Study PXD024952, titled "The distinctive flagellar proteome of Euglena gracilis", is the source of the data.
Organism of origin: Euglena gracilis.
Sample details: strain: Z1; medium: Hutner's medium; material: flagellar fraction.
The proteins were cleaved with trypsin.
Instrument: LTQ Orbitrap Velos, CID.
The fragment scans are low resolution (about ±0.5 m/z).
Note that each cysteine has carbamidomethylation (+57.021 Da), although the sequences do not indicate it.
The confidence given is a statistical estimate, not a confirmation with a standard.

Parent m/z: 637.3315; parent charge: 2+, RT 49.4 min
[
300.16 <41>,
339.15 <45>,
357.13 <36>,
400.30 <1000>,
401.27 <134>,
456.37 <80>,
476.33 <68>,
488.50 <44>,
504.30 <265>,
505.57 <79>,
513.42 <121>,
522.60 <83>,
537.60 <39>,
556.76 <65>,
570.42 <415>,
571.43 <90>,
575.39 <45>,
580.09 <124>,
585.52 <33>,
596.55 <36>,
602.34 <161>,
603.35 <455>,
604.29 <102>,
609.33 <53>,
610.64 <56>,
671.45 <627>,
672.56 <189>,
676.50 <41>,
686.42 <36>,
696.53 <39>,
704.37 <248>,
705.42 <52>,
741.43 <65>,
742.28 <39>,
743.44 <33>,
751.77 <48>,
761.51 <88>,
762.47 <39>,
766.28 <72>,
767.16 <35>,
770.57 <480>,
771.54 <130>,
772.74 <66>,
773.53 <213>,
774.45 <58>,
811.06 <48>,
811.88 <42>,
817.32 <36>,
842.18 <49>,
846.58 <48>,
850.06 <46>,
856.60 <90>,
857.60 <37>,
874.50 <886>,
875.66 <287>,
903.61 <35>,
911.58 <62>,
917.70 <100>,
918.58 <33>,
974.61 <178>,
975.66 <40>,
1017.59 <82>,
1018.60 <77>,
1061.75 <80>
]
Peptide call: DPSGFVTGIPQR
Probability correct: 99%
Mass error: +1.7 ppm; Explained intensity: 76%; Cleavages seen: 9 of 11; Protein match: 40S small subunit ribosomal protein RACK1 (A0A7L5NWI3); Protein positions: 50-61; Observed mass: 1272.648 Da; Order not shown by the fragments: P10-R12
Peaks accounted for: 300.16 [b3], 339.15 [b4-H2O], 357.13 [b4], 400.30 [y3], 401.27 [y3 isotope], 476.33 [a5], 504.30 [b5], 513.42 [y4], 522.60 [y10-H2O^2], 570.42 [y5], 571.43 [y5 isotope], 575.39 [a6], 580.09 [y11^2], 603.35 [b6], 604.29 [b6 isotope], 671.45 [y6], 672.56 [y6 isotope], 686.42 [b7-H2O], 704.37 [b7], 705.42 [b7 isotope], 761.51 [b8], 762.47 [b8 isotope], 770.57 [y7], 771.54 [y7 isotope], 874.50 [b9], 875.66 [b9 isotope], 917.70 [y8], 918.58 [y8 isotope], 974.61 [y9], 975.66 [y9 isotope], 1061.75 [y10]